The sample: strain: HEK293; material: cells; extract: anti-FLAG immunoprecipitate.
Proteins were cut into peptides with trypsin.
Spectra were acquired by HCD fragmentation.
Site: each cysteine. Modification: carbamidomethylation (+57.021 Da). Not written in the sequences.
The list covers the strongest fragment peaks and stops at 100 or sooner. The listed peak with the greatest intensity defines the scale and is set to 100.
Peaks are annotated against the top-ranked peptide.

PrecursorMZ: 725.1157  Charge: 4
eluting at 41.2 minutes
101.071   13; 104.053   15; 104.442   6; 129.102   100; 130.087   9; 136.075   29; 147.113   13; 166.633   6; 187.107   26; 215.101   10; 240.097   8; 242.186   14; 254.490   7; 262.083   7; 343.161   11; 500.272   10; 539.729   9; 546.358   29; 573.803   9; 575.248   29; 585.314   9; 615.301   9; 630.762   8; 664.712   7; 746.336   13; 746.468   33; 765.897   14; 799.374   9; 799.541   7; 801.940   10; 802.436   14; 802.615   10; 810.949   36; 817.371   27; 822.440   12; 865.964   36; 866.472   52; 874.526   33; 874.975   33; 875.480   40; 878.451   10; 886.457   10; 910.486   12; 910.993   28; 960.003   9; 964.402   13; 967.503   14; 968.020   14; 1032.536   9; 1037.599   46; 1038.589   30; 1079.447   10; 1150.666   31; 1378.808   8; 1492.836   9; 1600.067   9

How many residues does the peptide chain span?
Number of residues: 25.

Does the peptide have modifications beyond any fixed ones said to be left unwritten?
Yes. What should be reported: oxidation on M8.

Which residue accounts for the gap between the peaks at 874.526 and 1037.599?
The match is tyrosine (Y): gap 163.073, residue mass 163.063.

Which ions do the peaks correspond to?
147.113 y1 | 546.358 y5 | 746.468 y7 | 874.526 y8 | 1037.599 y9 | 1150.666 y10 | 1492.836 y13 | 810.949 y14 2+ | 874.975 y15 2+ | 910.486 y16 2+ | 967.503 y17 2+ | 242.186 b2 | 500.272 b4 | 615.301 b5 | 746.336 b6 | 817.371 b7 | 964.402 b8 | 539.729 b9 2+ | 575.248 b10 2+ | 129.102 y1-H2O | 130.087 y1-NH3 | 801.940 y14-H2O 2+ | 802.436 y14-NH3 2+ | 865.964 y15-H2O 2+ | 866.472 y15-NH3 2+ | 1032.536 y18-NH3 2+ | 799.374 b7-H2O | 630.762 b11-NH3 2+ | 262.083 M[Oxidation]N internal | 343.161 DNI internal | 101.071 imm Q | 104.053 imm M | 136.075 imm Y | 875.480 y15 2+ iso1

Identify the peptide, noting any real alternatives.
LKEEDMAM[Oxidation]NAQQDNILYQTVTGLKK 0.99

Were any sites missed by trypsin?
The chain stayed uncut after K2 and K24, which makes 2.